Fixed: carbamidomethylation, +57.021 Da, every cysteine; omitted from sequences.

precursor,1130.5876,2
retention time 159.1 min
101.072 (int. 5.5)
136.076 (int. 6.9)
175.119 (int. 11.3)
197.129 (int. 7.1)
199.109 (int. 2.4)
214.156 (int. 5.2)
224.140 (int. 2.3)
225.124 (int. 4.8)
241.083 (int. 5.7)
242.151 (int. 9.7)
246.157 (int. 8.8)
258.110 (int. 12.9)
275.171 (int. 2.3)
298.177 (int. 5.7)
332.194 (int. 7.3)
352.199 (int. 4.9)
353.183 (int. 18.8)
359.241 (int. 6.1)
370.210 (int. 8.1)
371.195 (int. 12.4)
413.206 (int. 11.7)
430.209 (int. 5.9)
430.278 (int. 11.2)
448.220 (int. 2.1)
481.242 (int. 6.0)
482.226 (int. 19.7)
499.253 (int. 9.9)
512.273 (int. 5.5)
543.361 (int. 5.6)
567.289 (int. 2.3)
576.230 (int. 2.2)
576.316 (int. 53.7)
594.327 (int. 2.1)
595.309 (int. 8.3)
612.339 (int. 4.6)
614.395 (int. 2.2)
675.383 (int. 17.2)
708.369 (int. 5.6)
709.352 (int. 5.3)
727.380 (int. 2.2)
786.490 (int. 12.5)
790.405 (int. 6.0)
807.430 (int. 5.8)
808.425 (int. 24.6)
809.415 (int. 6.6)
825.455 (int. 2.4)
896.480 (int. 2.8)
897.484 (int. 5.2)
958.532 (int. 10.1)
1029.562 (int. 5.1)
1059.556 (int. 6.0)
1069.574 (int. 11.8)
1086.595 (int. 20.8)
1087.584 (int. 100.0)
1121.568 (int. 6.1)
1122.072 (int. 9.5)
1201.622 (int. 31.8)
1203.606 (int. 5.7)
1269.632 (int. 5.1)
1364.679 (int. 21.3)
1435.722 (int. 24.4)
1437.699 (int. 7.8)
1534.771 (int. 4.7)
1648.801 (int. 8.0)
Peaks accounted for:
y1 175.12
y2 246.16
y3 359.24
y4 430.28
y5 543.36
y6 614.40
y8 786.49
y10 958.53
y11 1029.56
y12 1086.60
y13 1201.62
y14 1364.68
y15 1435.72
y16 1534.77
b2 242.15
b3 370.21
b4 499.25
b5 612.34
b7 825.46
b8 896.48
b9 1059.56
y12-NH3 1069.57
b2-H2O 224.14
b2-NH3 225.12
b3-H2O 352.20
b3-NH3 353.18
b4-H2O 481.24
b4-NH3 482.23
b5-H2O 594.33
b5-NH3 595.31
b6-H2O 708.37
b6-NH3 709.35
b7-H2O 807.43
b7-NH3 808.43
a1 101.07
a2 214.16
p-H2O(2+) 1121.57
p-NH3(2+) 1122.07
int. QE 258.11
int. LQE 371.20
int. NVAY 448.22
Imm-Y 136.08
Plausible peptides: {"QLQELNVAYN[Deamidated]GAGDTAALALAR": 0.99}
Modified residues: deamidation on N10 | Chemical formula: C97H158N28O34 | Calculated monoisotopic mass: 2259.1495 Da | Error: +4.9 ppm | Share of listed intensity explained: 59% | Measured neutral mass: 2259.161 Da

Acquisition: Species of origin: Homo sapiens. The sample: method: Q Exactive, LC-MS/MS. Proteolysis: trypsin. Note that fragmentation was by HCD.